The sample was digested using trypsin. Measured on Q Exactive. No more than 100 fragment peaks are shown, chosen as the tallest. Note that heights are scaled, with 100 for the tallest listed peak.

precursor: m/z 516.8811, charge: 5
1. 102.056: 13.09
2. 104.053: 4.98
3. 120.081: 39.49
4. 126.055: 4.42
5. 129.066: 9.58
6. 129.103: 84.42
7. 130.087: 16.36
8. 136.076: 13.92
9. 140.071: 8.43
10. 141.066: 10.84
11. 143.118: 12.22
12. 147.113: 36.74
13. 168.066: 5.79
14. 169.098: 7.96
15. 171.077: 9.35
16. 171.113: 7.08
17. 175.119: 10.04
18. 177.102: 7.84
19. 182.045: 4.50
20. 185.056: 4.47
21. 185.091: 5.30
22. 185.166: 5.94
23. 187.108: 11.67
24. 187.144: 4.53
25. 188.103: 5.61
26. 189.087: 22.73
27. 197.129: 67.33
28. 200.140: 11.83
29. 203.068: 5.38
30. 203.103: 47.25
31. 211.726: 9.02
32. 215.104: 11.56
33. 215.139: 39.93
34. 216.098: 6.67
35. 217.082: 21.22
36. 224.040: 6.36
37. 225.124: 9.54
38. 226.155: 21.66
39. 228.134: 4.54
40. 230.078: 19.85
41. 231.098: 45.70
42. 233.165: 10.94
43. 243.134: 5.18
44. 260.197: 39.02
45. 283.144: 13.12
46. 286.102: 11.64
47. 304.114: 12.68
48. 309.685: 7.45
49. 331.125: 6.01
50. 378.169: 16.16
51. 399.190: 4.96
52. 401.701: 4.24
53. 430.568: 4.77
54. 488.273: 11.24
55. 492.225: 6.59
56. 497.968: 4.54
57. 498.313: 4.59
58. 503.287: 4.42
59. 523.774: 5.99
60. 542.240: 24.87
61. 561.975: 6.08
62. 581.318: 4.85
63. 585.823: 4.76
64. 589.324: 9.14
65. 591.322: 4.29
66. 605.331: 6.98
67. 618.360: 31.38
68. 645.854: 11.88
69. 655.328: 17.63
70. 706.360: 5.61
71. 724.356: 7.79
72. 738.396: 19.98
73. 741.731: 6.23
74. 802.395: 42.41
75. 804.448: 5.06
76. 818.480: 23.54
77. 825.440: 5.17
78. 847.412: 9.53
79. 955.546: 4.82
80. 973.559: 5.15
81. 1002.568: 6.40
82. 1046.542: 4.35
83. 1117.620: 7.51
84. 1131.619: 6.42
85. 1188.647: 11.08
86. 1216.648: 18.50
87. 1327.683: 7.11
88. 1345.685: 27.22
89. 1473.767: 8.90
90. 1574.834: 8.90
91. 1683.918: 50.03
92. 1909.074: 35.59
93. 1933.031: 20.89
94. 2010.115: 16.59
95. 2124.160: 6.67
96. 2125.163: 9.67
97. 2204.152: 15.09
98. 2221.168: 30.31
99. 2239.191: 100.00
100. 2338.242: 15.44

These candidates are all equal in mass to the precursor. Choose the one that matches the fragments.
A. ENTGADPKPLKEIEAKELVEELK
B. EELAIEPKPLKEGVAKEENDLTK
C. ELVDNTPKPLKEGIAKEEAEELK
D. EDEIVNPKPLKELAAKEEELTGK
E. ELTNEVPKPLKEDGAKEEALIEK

Option C, ELVDNTPKPLKEGIAKEEAEELK.

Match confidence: 99%
Fragment assignments:
y1: 147.113
y2: 260.197
y5: 589.324
y7: 847.412
y9: 1046.542
y9 2+: 523.774
y11: 1216.648
y12: 1345.685
y13: 1473.767
y15: 1683.918
y15 3+: 561.975
y17: 1909.074
y18: 2010.115
y19: 2124.160
y20: 2239.191
y21: 2338.242
b2: 243.134
b11 2+: 618.360
y1-H2O: 129.103
y1-NH3: 130.087
y12-H2O: 1327.683
y20-H2O: 2221.168
b2-H2O: 225.124
a1: 102.056
a2: 215.139
prec 4+: 645.854
int. DNT: 331.125
y19 13C: 2125.163